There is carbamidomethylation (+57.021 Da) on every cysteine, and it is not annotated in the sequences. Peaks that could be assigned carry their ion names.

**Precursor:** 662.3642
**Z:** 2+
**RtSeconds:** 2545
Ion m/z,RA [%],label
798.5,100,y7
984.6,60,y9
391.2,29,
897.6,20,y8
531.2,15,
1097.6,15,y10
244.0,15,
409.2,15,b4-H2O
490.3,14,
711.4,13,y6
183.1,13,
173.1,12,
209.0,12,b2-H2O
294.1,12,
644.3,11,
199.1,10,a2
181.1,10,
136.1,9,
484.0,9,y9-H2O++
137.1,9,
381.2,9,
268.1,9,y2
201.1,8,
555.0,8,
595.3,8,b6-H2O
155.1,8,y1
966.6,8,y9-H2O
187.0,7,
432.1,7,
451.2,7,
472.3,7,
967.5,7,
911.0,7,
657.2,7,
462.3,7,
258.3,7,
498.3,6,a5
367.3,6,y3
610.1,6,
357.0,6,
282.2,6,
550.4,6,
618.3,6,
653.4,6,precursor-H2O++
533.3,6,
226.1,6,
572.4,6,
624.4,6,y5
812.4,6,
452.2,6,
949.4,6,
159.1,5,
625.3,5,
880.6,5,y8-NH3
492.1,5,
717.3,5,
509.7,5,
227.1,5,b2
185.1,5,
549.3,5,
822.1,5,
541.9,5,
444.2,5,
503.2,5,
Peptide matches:
  EPISVSSEQVLK(+8.01) - 99%
Formula: C51[13C]6H98N12[15N]2O21
Theoretical neutral mass: 1322.7173 Da
Precursor mass error: -2.6 ppm
Explained intensity: 47%
Bonds covered: 9 of 11
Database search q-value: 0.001
From protein: Carbonic anhydrase 2 (CA2, P00918)
Protein positions: 213-224
Species: Homo sapiens
Measured neutral mass: 1322.714 Da
Order not fixed by the main ion series: E1-P2, E8-Q9

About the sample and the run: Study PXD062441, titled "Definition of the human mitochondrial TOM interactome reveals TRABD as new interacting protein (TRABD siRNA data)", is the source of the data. Sample origin: Homo sapiens. The sample: strain: HEK293 Flp-In T-REx; material: whole cell lysate; medium: SILAC DMEM high glucose with 10% dialyzed FBS; time: 72 h after siRNA transfection; silac mix: TRABD siRNA versus non-targeting siRNA. Digestion was done with trypsin. Measured on Orbitrap Ascend (HCD). Expect fragment mass errors of up to 0.5 m/z.